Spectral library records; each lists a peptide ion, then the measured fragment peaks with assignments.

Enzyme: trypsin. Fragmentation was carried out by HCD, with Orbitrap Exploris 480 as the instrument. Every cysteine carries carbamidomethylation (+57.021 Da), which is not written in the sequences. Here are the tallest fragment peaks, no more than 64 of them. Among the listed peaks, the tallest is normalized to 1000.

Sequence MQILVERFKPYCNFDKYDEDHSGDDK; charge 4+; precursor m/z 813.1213
{260.106, 1000} "b2+"; {997.457, 517} "y24+++";
{658.279, 498} "y6+"; {149.074, 451};
{262.140, 372} "y2+"; {959.764, 291} "y23+++";
{521.220, 268} "y5+"; {129.102, 262} "y1-H2O+";
{373.190, 242} "b3+"; {243.080, 214} "b2-NH3+";
{1145.649, 207} "b9+"; {886.549, 202};
{991.455, 178}; {954.093, 178};
{773.307, 173} "y7+"; {1180.438, 165} "y10+";
{136.076, 160} "imm. Y"; {147.113, 153} "y1+";
{1052.907, 142} "y17++"; {902.348, 131} "y8+";
{1017.380, 123} "y9+"; {776.107, 121};
{773.467, 115}; {922.068, 109} "y22+++";
{434.187, 107} "y4+"; {809.121, 101};
{1167.045, 99}; {985.781, 97};
{949.090, 95}; {1111.014, 93};
{922.853, 91} "y15++"; {953.757, 87};
{660.385, 85}; {889.377, 84};
{130.086, 81} "y1-NH3+"; {910.416, 81} "b21+++";
{804.864, 77}; {1029.138, 77};
{906.459, 77}; {971.469, 74} "b15++";
{702.273, 73} "y17+++"; {776.353, 70};
{996.782, 69} "b24+++"; {911.392, 69};
{512.174, 68}; {1040.146, 68} "y25+++";
{233.129, 66}; {841.925, 66};
{1045.019, 65}; {1162.434, 62} "y10-H2O+";
{988.000, 61}; {1110.518, 60};
{397.147, 60} "internal-DHSG"; {804.613, 60};
{916.403, 59}; {640.269, 59} "y6-H2O+";
{1034.142, 57}; {884.342, 57} "y8-H2O+";
{1036.016, 57}; {1044.409, 55} "y17-NH3++";
{1309.560, 54}; {1308.543, 54} "y11+";
{214.156, 53}; {232.112, 52} "a2+"
Assignment confidence: very high, 99%

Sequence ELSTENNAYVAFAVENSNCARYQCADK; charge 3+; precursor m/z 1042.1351
{1002.438, 1000} "y17++"; {215.139, 950} "a2+";
{1051.971, 896} "y18++"; {1133.505, 756} "y19++";
{966.919, 519} "y16++"; {1169.024, 474} "y20++";
{893.385, 432} "y15++"; {1283.072, 399} "y22++";
{1615.656, 350} "y13+"; {1226.049, 293} "y21++";
{808.335, 286} "y13++"; {395.192, 284};
{1486.617, 283} "y12+"; {243.133, 242} "b2+";
{2003.878, 234} "y17+"; {493.207, 231} "y4+";
{312.154, 226} "b3-H2O+"; {1441.634, 221} "y25++";
{857.867, 218} "y14++"; {1275.053, 197} "y22-NH3++ 13C";
{1785.776, 190} "y15+"; {841.371, 187} "b8-H2O+";
{1714.722, 184} "y14+"; {1347.590, 177} "y23++";
{377.183, 176}; {225.124, 169} "b2-H2O+";
{147.113, 168} "y1+"; {842.363, 165} "b8-NH3+";
{229.093, 160} "internal-NN"; {993.928, 156} "y17-NH3++";
{1433.620, 148}; {171.076, 146} "internal-ST-H2O";
{262.140, 143} "y2+"; {2005.858, 142};
{334.177, 141} "internal-AYV"; {231.097, 139} "internal-TE";
{743.812, 138} "y12++"; {784.329, 136} "y6+";
{300.131, 132} "internal-NNA"; {136.076, 132} "imm. Y";
{1932.845, 127} "y16+"; {197.129, 118};
{413.202, 118} "b4-H2O+"; {1598.657, 117};
{1398.118, 117} "y24++"; {1339.077, 117} "y23-NH3++";
{1285.539, 115} "y10+"; {1274.552, 108} "y22-NH3++";
{1373.585, 108} "y11+ 13C"; {771.319, 108} "b7-NH3+";
{153.066, 107}; {1372.572, 107} "y11+";
{189.087, 106} "internal-ST"; {143.082, 106};
{1057.469, 105}; {599.247, 103};
{735.299, 102} "y12-NH3++"; {120.081, 102} "imm. F";
{213.087, 100} "internal-TE-H2O"; {290.150, 99} "internal-AFA";
{542.247, 96} "b5-H2O+"; {1469.581, 95} "y12-NH3+";
{940.428, 94} "y7+"; {129.102, 92} "y1-H2O+"
Assignment confidence: high, 90%

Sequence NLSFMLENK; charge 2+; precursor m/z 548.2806
{200.139, 1000} "a2+"; {868.421, 472} "y7+";
{129.102, 361} "y1-H2O+"; {228.134, 315} "b2+";
{261.156, 260} "y2+"; {183.112, 228};
{120.081, 214} "imm. F"; {366.147, 209} "internal-SFM";
{634.323, 204} "y5+"; {155.118, 186};
{781.394, 185} "y6+"; {235.108, 153} "internal-SF";
{390.198, 153} "y3+"; {503.282, 133} "y4+";
{297.157, 131} "b3-H2O+"; {136.076, 130};
{778.911, 107}; {130.087, 100} "y1-NH3+";
{372.189, 98} "y3-H2O+"; {147.113, 97} "y1+";
{714.860, 92}; {211.108, 81} "b2-NH3+";
{991.486, 78}; {219.150, 76};
{270.109, 71}; {133.086, 61};
{523.238, 61}; {244.129, 59} "y2-NH3+";
{217.137, 54}; {200.127, 52};
{243.133, 51} "internal-LE"; {185.164, 49};
{281.114, 49}; {479.234, 46} "internal-LSFM";
{141.102, 45}; {523.573, 44};
{242.324, 41}; {412.231, 41};
{851.399, 41} "y7-NH3+"; {738.858, 41};
{929.832, 40}; {215.137, 40} "internal-LE-CO";
{482.157, 39}; {226.118, 39};
{976.107, 38}; {543.621, 37};
{401.185, 37}; {315.166, 37} "b3+";
{276.874, 37}; {160.523, 35};
{198.123, 35}; {400.183, 34};
{162.102, 34}
Assignment confidence: very high, 99%

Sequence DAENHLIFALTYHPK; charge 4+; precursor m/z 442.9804
{120.081, 1000} "imm. F"; {159.076, 721} "a2+";
{645.335, 523} "y5+"; {244.165, 394} "y2+";
{402.177, 293} "internal-TYH"; {758.420, 241} "y6+";
{544.287, 186} "y4+"; {187.071, 160} "b2+";
{381.224, 145} "y3+"; {829.457, 138} "y7+";
{191.118, 138} "y3++"; {494.236, 133} "internal-ENHL";
{301.129, 129} "internal-YH"; {141.066, 127};
{607.319, 127}; {381.152, 119} "internal-ENH";
{680.300, 116} "b6+"; {793.384, 112} "b7+";
{219.113, 108} "internal-FA"; {136.076, 92} "imm. Y";
{825.425, 86}; {157.133, 83} "internal-AL-CO";
{567.216, 82} "b5+"; {754.388, 77};
{515.261, 74} "internal-LTYH"; {476.223, 72};
{678.356, 68}; {226.155, 66} "y2-H2O+";
{589.309, 63}; {235.119, 61} "internal-HP";
{363.141, 58} "internal-ENH-H2O"; {363.214, 57} "y3-H2O+";
{565.272, 57}; {365.193, 56} "internal-NHL";
{129.102, 55} "y1-H2O+"; {323.171, 53} "y5++";
{586.297, 52}; {940.450, 51} "b8+";
{147.113, 50} "y1+"; {487.266, 50};
{379.713, 49} "y6++"; {740.411, 46} "y6-H2O+";
{384.167, 45} "internal-TYH-H2O"; {736.379, 45};
{696.382, 45}; {273.134, 44} "internal-YH-CO";
{345.203, 43}; {558.303, 42};
{406.226, 40} "y7-H2O++"; {281.161, 38};
{532.176, 37}; {645.267, 37};
{662.287, 35} "b6-H2O+"; {478.278, 34} "internal-NHLI";
{252.109, 33} "internal-NH"; {625.345, 33};
{187.144, 31}; {976.526, 29} "y8+";
{539.221, 29} "a5+"; {233.165, 28};
{807.415, 28}; {383.197, 28};
{325.685, 28}; {185.128, 27} "internal-AL"
Assignment confidence: very high, 99%